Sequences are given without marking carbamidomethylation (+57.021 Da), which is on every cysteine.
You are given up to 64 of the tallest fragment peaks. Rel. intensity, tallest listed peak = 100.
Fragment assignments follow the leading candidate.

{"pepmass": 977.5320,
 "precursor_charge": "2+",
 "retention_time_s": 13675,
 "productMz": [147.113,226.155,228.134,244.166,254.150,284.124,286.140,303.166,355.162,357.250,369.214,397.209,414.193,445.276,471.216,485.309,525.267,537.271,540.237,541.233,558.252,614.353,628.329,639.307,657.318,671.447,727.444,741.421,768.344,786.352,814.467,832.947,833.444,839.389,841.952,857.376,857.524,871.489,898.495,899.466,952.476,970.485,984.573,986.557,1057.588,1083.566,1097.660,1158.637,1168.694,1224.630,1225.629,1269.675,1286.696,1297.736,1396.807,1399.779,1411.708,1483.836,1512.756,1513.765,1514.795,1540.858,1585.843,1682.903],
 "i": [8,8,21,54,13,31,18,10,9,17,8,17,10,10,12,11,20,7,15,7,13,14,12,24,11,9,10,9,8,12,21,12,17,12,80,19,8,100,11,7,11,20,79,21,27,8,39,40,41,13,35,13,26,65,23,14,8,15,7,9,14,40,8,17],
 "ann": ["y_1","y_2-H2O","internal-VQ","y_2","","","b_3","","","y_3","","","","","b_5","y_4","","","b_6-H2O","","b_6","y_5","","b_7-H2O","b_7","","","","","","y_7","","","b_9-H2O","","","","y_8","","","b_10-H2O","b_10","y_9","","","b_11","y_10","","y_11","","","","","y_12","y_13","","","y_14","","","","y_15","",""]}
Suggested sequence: ADVQGSVEAILGSLEQLPK
Confidence in the match: 99%
PTMs: none
Molecular formula: C85H144N22O30
Calculated mass: 1953.0419 Da
Error: +3.9 ppm
Cleavages seen: 15 of 18
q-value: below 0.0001
Measured neutral mass: 1953.049 Da

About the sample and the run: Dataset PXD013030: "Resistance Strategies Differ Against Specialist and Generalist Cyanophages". Sample details: organism: Synechococcus; treatment: cyanophage infection. The peptides result from digestion with trypsin. These are HCD spectra acquired on Q Exactive.